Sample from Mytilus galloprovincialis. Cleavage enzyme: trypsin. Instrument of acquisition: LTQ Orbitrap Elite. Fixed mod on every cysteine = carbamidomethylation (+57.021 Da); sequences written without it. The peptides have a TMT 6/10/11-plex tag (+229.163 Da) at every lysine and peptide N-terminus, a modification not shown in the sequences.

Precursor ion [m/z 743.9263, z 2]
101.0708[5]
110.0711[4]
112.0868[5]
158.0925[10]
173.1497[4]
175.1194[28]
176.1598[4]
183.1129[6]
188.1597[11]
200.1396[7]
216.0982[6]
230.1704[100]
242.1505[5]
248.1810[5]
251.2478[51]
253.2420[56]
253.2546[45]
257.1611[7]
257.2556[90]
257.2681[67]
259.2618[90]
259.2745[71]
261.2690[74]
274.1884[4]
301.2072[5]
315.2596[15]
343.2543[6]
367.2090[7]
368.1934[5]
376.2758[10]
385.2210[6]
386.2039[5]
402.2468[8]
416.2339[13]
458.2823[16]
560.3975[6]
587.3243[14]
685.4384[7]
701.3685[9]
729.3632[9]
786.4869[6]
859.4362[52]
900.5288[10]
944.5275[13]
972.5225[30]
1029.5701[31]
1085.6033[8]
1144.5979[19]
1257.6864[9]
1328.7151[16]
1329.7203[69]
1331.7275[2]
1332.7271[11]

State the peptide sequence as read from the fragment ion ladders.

Since the precursor at m/z 743.9263 has charge 2+, its neutral mass is 1485.838 Da.

Start at 19.018 (water plus a proton) and follow the y series from the C-terminus:
y1 175.1194: +156.1016 = R
y2 274.1884: +99.0690 = V
y3 402.2468: +128.0584 = Q
y? 685.4384: +283.1916 = a gap (residues unknown)
y? 786.4869: +101.0485 = T
y? 900.5288: +114.0419 = N
y? 1029.5701: +129.0413 = E
y? 1144.5979: +115.0278 = D
From the final y ion to the full peptide (MH+): 342.25 = L/I with the terminal +229.16

From a start of one proton (1.007), the b ions read from the N-terminal end:
b1 343.2543: +342.2470 = L/I with the terminal +229.16
b2 458.2823: +115.0280 = D
b3 587.3243: +129.0420 = E
b4 701.3685: +114.0442 = N
b6 859.4362: +158.0677 = maybe A + S, or G + T; order not shown
b7 972.5225: +113.0863 = L/I
b8 1085.6033: +113.0808 = L/I
The last b ion falls 383.23 short of MH+ minus water, which corresponds to a gap (residues unknown)

b 859.4362 plus y 685.4384 differs from the neutral mass plus two protons by 57.02 = G

matched_peptide = IDENTGLIQVR; calculated_mass = 1485.835 Da. Caveat: nothing in these steps tells L from I.

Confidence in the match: 99%
Interpreted peaks:
| m/z | ion |
|---|---|
| 175.1194 | y1 |
| 274.1884 | y2 |
| 402.2468 | y3 |
| 685.4384 | y6 |
| 786.4869 | y7 |
| 900.5288 | y8 |
| 1029.5701 | y9 |
| 1144.5979 | y10 |
| 343.2543 | b1 |
| 458.2823 | b2 |
| 587.3243 | b3 |
| 701.3685 | b4 |
| 859.4362 | b6 |
| 972.5225 | b7 |
| 1085.6033 | b8 |
| 158.0925 | y1-NH3 |
| 257.1611 | y2-NH3 |
| 385.2210 | y3-NH3 |
| 315.2596 | a1 |
| 944.5275 | a7 |
| 386.2039 | int NTGL |
| 101.0708 | imm. Q |
| 112.0868 | imm. R-NH3 |
| 230.1704 | cleaved tag |